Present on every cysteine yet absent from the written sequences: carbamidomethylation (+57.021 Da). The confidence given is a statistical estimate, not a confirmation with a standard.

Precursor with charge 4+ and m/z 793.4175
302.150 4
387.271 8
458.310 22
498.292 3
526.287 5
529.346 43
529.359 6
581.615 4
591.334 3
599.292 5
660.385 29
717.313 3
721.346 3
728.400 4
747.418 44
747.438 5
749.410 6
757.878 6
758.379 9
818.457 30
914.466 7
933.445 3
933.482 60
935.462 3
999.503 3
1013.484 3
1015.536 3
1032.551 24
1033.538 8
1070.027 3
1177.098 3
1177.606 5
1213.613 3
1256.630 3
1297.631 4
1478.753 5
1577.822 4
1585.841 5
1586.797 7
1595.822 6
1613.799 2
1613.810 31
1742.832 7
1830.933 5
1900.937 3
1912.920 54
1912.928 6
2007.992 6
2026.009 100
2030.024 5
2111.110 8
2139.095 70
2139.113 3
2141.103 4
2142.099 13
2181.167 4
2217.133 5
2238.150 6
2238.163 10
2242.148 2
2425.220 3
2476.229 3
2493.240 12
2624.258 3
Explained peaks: 387.271 = y3; 458.310 = y4; 529.346 = y5; 660.385 = y6; 747.418 = y7; 818.457 = y8; 933.482 = y9; 1032.551 = y10; 302.150 = b3; 757.878 = b14²⁺; 1613.810 = b15; 1912.920 = b18; 2026.009 = b19; 2139.095 = b20; 2238.163 = b21; 1177.098 = b22²⁺; 999.503 = b29³⁺; 2007.992 = b19-H2O; 2493.240 = b24-H2O; 526.287 = int(PSDII); 758.379 = b14²⁺ M+1; 1177.606 = b22²⁺ M+1
Assignment: VAMVNSDKGITNFHVPSDIIVDASMAALVR, probability 99%
Mods: none
Molecular formula: C138H228N38O43S2
Monoisotopic mass: 3169.6264 Da
Share of listed intensity explained: 75%
Cleavages seen: 14 of 29
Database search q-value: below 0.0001
Neutral mass: 3169.641 Da
Order taken from the database: V1-M3, V4-H14, P16-D18, L28-V29

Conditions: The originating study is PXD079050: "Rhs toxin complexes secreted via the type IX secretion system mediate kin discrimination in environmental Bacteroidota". Derived from Chryseobacterium nematophagum. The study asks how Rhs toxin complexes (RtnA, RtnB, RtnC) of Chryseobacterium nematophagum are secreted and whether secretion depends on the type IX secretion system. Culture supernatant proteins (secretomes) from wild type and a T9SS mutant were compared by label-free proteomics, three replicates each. Recorded for this sample: material: culture supernatant (secreted proteins); time: overnight culture; extract: TCA precipitation. Cleavage enzyme: trypsin. Instrument: timsTOF HT.